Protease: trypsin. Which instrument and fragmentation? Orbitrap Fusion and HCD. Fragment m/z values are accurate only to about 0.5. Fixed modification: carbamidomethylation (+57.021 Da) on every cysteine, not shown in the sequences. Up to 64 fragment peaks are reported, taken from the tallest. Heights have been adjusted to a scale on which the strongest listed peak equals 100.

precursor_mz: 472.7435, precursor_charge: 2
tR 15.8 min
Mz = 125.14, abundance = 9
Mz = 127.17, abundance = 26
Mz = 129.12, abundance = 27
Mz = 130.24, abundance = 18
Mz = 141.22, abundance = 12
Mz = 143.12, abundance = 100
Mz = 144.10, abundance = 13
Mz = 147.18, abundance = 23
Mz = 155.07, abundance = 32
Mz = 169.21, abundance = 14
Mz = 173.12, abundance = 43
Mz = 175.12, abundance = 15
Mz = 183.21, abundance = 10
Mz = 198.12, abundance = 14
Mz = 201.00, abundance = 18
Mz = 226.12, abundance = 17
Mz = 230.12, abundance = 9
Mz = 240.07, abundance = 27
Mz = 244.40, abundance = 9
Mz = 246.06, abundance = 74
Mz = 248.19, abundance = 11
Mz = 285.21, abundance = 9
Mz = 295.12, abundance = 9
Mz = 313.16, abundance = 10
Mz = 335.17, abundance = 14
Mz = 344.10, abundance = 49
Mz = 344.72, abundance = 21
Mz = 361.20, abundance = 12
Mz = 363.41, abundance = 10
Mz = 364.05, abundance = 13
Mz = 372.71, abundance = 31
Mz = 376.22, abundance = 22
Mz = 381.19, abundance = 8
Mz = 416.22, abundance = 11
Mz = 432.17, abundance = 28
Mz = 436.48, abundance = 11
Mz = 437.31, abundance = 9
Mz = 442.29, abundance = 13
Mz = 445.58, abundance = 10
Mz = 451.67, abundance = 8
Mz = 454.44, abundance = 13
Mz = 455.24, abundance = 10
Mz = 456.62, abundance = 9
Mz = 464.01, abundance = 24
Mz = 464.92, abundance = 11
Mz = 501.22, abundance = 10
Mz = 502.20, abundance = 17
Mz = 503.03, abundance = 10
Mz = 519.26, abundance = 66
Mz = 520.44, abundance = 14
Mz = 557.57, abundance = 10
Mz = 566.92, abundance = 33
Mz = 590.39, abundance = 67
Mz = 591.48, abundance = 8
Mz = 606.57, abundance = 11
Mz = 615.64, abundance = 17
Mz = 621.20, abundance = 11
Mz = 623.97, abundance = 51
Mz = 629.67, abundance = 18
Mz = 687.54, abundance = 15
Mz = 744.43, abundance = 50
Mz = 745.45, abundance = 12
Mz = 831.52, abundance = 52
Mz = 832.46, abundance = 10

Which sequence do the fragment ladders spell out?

The precursor m/z of 472.7435 at charge 2+ translates to a neutral mass of 943.472 Da.

The y-ion series, read from the C-terminus, with a start of 19.018 (water plus a proton):
y1 175.12: +156.10 = R
y2 246.06: +70.94 = A
y3 361.20: +115.14 = D
y4 432.17: +70.97 = A
y5 519.26: +87.09 = S
y6 590.39: +71.13 = A
y7 687.54: +97.15 = P
y8 744.43: +56.89 = G
y9 831.52: +87.09 = S
Whole peptide (MH+) minus the last y ion: 112.96 = L/I

Peptide matched to the spectrum: LSGPASADAR, computed mass 943.472 Da. Note that the steps do not separate L from I.

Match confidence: 0.99
Ions assigned:
  173.12 a2
  175.12 y1
  183.21 b2-H2O
  201.00 b2
  230.12 a3
  240.07 b3-H2O
  246.06 y2
  344.10 y7++ or y3-NH3
  361.20 y3
  372.71 y8++
  416.22 y9++
  432.17 y4
  464.01 p-H2O++
  519.26 y5
  520.44 y5 isotope
  590.39 y6
  591.48 y6 isotope
  687.54 y7
  744.43 y8
  745.45 y8 isotope
  831.52 y9
  832.46 y9 isotope